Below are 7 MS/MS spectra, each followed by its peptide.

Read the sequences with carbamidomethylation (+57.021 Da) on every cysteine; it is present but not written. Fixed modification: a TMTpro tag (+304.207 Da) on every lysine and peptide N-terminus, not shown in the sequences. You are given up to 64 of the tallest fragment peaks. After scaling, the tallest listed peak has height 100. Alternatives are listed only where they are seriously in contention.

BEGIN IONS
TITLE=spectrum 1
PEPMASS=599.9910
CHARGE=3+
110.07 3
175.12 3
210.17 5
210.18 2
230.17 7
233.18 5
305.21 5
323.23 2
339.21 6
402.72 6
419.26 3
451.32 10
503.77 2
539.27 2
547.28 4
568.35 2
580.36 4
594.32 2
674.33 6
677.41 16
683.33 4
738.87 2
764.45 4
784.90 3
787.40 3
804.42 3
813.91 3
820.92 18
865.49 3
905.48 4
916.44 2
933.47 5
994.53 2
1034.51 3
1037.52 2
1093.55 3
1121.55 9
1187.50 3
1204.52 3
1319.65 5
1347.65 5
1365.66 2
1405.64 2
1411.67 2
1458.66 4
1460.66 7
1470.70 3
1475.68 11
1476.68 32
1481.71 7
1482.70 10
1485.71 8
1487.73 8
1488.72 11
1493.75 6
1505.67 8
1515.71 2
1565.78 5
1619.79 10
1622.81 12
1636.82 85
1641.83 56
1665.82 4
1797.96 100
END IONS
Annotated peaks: y1+ = 451.32, y2+ = 580.36, y3+ = 677.41, y3++ = 339.21, y4+ = 764.45, y5+ = 865.49, y6+ = 994.53, b1+ = 419.26, b4+ = 804.42, b4++ = 402.72, b5+ = 933.47, b6+ = 1034.51, b7+ = 1121.55, b9+ = 1347.65, b9++ = 674.33, b4-NH3+ = 787.40, b5-NH3+ = 916.44, a5+ = 905.48, a7+ = 1093.55, a9+ = 1319.65, precursor-NH3+++ = 594.32, precursor+ = 1797.96, cleaved tag = 305.21
ID: NNRDETSPEK
Confidence: very high, 99%
Elemental formula: C62[13C]14H126N18[15N]4O27; Share of listed intensity explained: 36%; Precursor neutral mass: 1796.951 Da

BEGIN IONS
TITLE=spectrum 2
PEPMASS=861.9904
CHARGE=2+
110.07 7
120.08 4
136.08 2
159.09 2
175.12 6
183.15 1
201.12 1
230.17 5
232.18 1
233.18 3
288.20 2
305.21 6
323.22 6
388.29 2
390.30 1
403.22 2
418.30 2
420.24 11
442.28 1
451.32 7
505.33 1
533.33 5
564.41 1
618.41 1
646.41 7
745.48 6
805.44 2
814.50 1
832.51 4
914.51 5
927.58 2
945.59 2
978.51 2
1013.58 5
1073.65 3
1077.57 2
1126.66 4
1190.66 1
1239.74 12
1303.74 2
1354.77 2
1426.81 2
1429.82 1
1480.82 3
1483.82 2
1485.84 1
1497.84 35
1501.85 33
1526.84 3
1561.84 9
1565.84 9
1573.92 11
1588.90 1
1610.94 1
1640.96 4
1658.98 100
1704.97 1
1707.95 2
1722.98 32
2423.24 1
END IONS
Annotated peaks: y1+ = 175.12, y8+ = 978.51, y9+ = 1077.57, y10+ = 1190.66, y11+ = 1303.74, b1+ = 420.24, b2+ = 533.33, b3+ = 646.41, b4+ = 745.48, b5+ = 832.51, b6+ = 945.59, b7+ = 1073.65, y8-CH4SO+ = 914.51, y9-CH4SO+ = 1013.58, y10-CH4SO+ = 1126.66, y11-CH4SO+ = 1239.74, b5-H2O+ = 814.50, b6-H2O+ = 927.58, a2+ = 505.33, a3+ = 618.41, precursor+ = 1722.98, cleaved tag = 305.21
ID: DLLVSIQM[Oxidation]QLSR
Confidence: high, 90%
Elemental formula: C68[13C]7H132N18[15N]2O23S; Share of listed intensity explained: 31%; Precursor neutral mass: 1721.966 Da

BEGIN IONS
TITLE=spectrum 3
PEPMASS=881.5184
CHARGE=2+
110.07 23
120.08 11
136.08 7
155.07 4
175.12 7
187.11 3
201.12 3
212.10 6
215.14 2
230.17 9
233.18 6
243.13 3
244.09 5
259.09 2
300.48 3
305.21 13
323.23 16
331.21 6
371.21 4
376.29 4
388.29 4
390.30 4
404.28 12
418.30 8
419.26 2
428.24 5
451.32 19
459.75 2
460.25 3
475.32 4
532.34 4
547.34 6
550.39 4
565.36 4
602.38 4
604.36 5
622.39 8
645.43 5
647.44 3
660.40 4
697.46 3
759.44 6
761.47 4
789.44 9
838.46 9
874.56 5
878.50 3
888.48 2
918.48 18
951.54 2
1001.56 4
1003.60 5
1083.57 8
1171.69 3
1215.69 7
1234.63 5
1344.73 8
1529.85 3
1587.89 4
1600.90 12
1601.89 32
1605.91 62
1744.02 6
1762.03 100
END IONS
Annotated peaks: y1+ = 175.12, y3+ = 331.21, y4+ = 460.25, y7+ = 759.44, y8+ = 888.48, y9+ = 1001.56, y11+ = 1215.69, y12+ = 1344.73, b1+ = 418.30, b2+ = 547.34, b4+ = 761.47, b5+ = 874.56, b6+ = 1003.60, y7-H2O++ = 371.21, b8-H2O+ = 1171.69, a1+ = 390.30, precursor+ = 1762.03, cleaved tag = 305.21
ID: LETLIEVSIEVGR
Confidence: very high, 99%
Elemental formula: C72[13C]7H137N17[15N]2O25; Share of listed intensity explained: 34%; Precursor neutral mass: 1761.022 Da

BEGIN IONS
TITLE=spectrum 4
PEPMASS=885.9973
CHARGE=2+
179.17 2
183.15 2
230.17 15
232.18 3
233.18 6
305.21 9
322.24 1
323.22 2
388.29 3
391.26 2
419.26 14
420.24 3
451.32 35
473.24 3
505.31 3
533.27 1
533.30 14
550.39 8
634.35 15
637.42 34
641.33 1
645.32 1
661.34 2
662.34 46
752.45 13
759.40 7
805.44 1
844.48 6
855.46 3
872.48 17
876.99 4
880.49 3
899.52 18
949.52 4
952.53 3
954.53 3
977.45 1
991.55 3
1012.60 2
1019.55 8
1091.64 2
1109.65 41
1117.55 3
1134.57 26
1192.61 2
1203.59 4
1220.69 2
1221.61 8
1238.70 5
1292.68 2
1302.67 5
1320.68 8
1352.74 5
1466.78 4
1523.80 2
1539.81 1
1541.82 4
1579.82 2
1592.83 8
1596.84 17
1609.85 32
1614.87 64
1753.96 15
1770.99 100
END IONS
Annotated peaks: y1+ = 451.32, y2+ = 550.39, y3+ = 637.42, y4+ = 752.45, y5+ = 899.52, y6+ = 1012.60, y7+ = 1109.65, y8+ = 1238.70, y9+ = 1352.74, b1+ = 419.26, b2+ = 533.30, b3+ = 662.34, b4+ = 759.40, b5+ = 872.48, b6+ = 1019.55, b7+ = 1134.57, b8+ = 1221.61, b9+ = 1320.68, y7-H2O+ = 1091.64, y8-H2O+ = 1220.69, b3-NH3+ = 645.32, b5-NH3+ = 855.46, b7-NH3+ = 1117.55, b8-H2O+ = 1203.59, b9-H2O+ = 1302.67, a1+ = 391.26, a2+ = 505.31, a3+ = 634.35, a5+ = 844.48, a6+ = 991.55, a9+ = 1292.68, precursor-H2O++ = 876.99, precursor+ = 1770.99, internal PIFD = 473.24, cleaved tag = 305.21
ID: NNEPIFDSVK
Confidence: very high, 99%
Elemental formula: C67[13C]14H129N15[15N]4O24; Share of listed intensity explained: 70%; Precursor neutral mass: 1769.980 Da

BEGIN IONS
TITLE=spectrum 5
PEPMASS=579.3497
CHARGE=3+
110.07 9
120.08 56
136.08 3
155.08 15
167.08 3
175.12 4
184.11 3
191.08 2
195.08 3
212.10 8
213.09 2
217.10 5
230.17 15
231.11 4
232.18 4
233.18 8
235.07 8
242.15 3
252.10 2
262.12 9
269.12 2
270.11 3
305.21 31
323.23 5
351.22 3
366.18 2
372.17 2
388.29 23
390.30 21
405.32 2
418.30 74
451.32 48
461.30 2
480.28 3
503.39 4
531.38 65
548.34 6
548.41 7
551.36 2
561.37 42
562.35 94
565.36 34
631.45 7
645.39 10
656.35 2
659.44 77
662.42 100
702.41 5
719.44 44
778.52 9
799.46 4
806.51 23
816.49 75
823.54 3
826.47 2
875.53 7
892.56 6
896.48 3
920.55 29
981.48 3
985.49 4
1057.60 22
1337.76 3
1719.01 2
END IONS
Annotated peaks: y1+ = 451.32, y2+ = 565.36, y3+ = 662.42, y4+ = 719.44, y5+ = 816.49, b1+ = 418.30, b2+ = 531.38, b3+ = 659.44, b4+ = 806.51, b5+ = 920.55, y2-NH3+ = 548.34, y3-NH3+ = 645.39, y4-NH3+ = 702.41, y5-NH3+ = 799.46, b7-NH3+ = 1057.60, a1+ = 390.30, a2+ = 503.39, a3+ = 631.45, a4+ = 778.52, a5+ = 892.56, internal PG = 155.08, internal NP-CO = 184.11, internal NP = 212.10, internal IQ = 242.15, internal FN = 262.12, internal NPG = 269.12, internal NPGP = 366.18, imm F = 120.08, cleaved tag = 305.21
ID: IIQFNPGPNK
Confidence: very high, 99%
Elemental formula: C68[13C]14H132N16[15N]4O20; Share of listed intensity explained: 73%; Precursor neutral mass: 1735.027 Da

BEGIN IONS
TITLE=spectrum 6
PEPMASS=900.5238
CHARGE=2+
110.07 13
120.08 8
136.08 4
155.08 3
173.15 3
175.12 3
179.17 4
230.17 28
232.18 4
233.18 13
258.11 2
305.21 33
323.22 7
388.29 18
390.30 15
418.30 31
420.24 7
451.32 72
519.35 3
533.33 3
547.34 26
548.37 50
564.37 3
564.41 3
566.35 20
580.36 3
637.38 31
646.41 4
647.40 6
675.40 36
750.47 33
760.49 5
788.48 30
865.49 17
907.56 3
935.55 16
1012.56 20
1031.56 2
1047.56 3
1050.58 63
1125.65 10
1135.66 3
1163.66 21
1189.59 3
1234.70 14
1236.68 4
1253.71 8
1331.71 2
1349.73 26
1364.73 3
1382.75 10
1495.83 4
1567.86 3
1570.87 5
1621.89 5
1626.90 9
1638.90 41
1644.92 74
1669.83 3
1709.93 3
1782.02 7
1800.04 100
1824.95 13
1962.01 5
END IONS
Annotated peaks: y1+ = 451.32, y2+ = 566.35, y3+ = 637.38, y4+ = 750.47, y5+ = 865.49, y6+ = 1012.56, y7+ = 1125.65, y8+ = 1253.71, y9+ = 1382.75, b1+ = 418.30, b2+ = 547.34, b3+ = 675.40, b4+ = 788.48, b5+ = 935.55, b6+ = 1050.58, b7+ = 1163.66, b8+ = 1234.70, b9+ = 1349.73, y8-NH3+ = 1236.68, y9-H2O+ = 1364.73, b9-H2O+ = 1331.71, a1+ = 390.30, a2+ = 519.35, a3+ = 647.40, a4+ = 760.49, a5+ = 907.56, a7+ = 1135.66, precursor+ = 1800.04, internal EQ = 258.11, imm F = 120.08, cleaved tag = 305.21
ID: LEQLFDIADK
Confidence: very high, 99%
Elemental formula: C70[13C]14H136N14[15N]4O24; Share of listed intensity explained: 66%; Precursor neutral mass: 1799.033 Da

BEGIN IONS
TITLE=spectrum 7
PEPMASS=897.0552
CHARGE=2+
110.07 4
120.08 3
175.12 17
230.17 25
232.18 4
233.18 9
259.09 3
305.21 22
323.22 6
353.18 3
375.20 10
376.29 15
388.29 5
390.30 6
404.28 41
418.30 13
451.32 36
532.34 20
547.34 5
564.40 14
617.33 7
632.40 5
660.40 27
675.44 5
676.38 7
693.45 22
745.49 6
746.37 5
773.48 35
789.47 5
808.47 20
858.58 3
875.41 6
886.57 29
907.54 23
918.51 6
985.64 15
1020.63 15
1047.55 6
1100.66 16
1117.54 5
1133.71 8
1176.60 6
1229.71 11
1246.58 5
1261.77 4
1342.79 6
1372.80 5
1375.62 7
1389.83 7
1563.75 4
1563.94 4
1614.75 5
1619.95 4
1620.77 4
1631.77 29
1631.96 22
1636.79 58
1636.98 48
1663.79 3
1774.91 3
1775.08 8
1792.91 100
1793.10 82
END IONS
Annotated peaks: y1+ = 451.32, y2+ = 564.40, y3+ = 693.45, y4+ = 808.47, y5+ = 907.54, y6+ = 1020.63, y7+ = 1133.71, y8+ = 1261.77, y9+ = 1389.83, b1+ = 404.28, b2+ = 532.34, b3+ = 660.40, b4+ = 773.48, b5+ = 886.57, b6+ = 985.64, b7+ = 1100.66, b8+ = 1229.71, b9+ = 1342.79, y3-H2O+ = 675.44, y9-NH3+ = 1372.80, a1+ = 376.29, a3+ = 632.40, a4+ = 745.49, a5+ = 858.58, precursor+ = 1793.10, cleaved tag = 305.21
ID: VQQLIVDELK
Confidence: very high, 99%
Elemental formula: C69[13C]14H143N15[15N]4O23; Share of listed intensity explained: 51%; Precursor neutral mass: 1792.096 Da

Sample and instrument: Sample organism: Python bivittatus. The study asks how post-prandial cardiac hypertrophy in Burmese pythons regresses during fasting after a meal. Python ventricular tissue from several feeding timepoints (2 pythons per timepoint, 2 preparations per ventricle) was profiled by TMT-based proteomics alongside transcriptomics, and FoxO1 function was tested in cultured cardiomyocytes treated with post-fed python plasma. For digestion, trypsin was used. The peptides were measured on Q Exactive HF-X. Fragments with a clear isotope pattern were recalculated as singly charged ions.